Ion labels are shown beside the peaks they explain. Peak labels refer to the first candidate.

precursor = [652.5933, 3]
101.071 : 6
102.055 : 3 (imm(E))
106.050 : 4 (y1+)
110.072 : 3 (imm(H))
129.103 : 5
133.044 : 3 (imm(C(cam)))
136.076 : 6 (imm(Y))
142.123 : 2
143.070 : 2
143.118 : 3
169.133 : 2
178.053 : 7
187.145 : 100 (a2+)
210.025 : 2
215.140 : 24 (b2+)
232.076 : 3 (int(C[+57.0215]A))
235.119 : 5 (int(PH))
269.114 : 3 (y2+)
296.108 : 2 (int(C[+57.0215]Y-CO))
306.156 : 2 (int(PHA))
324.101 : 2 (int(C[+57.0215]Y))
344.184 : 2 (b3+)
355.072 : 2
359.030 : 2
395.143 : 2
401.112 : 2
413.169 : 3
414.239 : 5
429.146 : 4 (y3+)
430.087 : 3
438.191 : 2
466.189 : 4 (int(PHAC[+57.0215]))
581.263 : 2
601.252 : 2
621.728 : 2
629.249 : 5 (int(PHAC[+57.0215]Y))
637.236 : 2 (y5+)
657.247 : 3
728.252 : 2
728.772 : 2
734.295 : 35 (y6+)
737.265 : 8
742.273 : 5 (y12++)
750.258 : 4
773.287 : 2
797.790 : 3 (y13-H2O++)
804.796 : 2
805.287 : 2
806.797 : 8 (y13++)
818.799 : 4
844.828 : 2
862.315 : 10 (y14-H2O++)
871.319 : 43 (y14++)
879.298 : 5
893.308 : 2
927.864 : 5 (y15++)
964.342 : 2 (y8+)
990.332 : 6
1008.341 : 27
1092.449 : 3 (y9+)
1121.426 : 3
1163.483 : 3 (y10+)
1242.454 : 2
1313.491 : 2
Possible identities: {"TLEEC[+57.0215]C[+57.0215]AKDDPHAC[+57.0215]YS": "secure"}
PTMs: carbamidomethylation on C5, carbamidomethylation on C6 and carbamidomethylation on C14
Formula: C78H118N22O31S3
Calculated monoisotopic mass: 1954.7495 Da
Mass error: +4.4 ppm
Bonds covered: 12 of 15
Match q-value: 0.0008
Measured neutral mass: 1954.758 Da

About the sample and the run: Sampled organism(s): Homo sapiens. Experimental condition: genotype: wild type. Digestion enzyme: none used. For these measurements the instrument was Orbitrap Exploris 480.